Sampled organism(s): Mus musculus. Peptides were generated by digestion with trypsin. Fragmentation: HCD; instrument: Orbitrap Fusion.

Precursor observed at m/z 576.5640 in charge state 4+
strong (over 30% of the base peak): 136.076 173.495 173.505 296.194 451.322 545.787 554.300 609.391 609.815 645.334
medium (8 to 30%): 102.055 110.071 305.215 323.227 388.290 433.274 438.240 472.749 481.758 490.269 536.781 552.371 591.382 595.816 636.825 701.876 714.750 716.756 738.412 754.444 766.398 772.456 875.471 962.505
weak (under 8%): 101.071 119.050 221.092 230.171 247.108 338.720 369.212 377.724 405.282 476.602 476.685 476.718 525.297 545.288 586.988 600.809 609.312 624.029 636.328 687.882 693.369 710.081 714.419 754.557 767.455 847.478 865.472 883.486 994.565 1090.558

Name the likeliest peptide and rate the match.
(tmtpro)-QGTFHSQQALEYGTK(tmtpro) [0.99]

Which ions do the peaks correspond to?
101.071 -> imm Q; 102.055 -> imm E; 110.071 -> imm H; 136.076 -> imm Y; 221.092 -> internal-YG; 296.194 -> y3-H2O++; 305.215 -> whole tag; 377.724 -> y4-H2O++; 405.282 -> a1+; 433.274 -> b1+; 438.240 -> b5++; 451.322 -> y1+; 472.749 -> b6-H2O++; 481.758 -> b6++; 536.781 -> b7-H2O++; 545.787 -> b7++; 552.371 -> y2+; 591.382 -> y3-H2O+; 600.809 -> b8-H2O++; 609.391 -> y3+; 609.815 -> b8++; 636.328 -> b9-H2O++; 636.825 -> b9-NH3++; 645.334 -> b9++; 693.369 -> b10-NH3++; 701.876 -> b10++; 738.412 -> b4+; 754.444 -> y4-H2O+; 766.398 -> b11++; 772.456 -> y4+; 847.478 -> a5+; 875.471 -> b5+; 883.486 -> y5-H2O+; 962.505 -> b6+; 1090.558 -> b7+

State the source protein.
Succinate--CoA ligase [ADP/GDP-forming] subunit alpha, mitochondrial (Suclg1, Q9WUM5), residues 67 to 81.

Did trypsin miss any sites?
None were missed.

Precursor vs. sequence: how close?
The expected m/z is 576.5623, making the error +2.9 ppm.

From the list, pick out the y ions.
y1, y2, y3 and y4.